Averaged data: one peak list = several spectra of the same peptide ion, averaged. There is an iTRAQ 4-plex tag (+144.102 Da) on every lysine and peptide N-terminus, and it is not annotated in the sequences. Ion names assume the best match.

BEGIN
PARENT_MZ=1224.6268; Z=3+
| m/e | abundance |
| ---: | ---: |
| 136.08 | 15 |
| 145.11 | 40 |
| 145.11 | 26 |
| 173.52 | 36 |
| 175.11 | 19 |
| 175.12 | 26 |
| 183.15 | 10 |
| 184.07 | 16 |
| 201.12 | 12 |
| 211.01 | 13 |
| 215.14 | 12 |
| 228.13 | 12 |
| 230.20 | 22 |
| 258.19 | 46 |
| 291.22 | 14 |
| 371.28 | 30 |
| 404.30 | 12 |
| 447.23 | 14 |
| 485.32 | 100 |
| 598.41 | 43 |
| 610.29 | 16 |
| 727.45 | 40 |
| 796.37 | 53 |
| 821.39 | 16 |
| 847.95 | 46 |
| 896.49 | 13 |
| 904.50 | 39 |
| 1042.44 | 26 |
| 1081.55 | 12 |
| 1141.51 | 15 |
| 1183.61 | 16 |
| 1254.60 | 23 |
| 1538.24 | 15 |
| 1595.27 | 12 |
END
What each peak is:
- 175.12: y_1
- 447.23: y_4
- 610.29: y_5
- 796.37: y_6
- 1042.44: y_8
- 1141.51: y_9
- 1254.60: y_10
- 258.19: b_1
- 371.28: b_2
- 485.32: b_3
- 598.41: b_4
- 727.45: b_5
- 847.95: b_12++
- 904.50: b_13++
- 230.20: a_1
- 228.13: internal IN
- 136.08: Y immonium
- 145.11: intact tag
Putative peptide: IINIEFGNFDKDLPTSPIDLVMDWYSANR [0.99]
Elemental formula: C162[13C]6H255N39[15N]2O49S | Order taken from the database: F6-D12, P14-D19, M22-D23, S26-N28

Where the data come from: Derived from Plasmodium falciparum. Tandem mass spectra were obtained by HCD.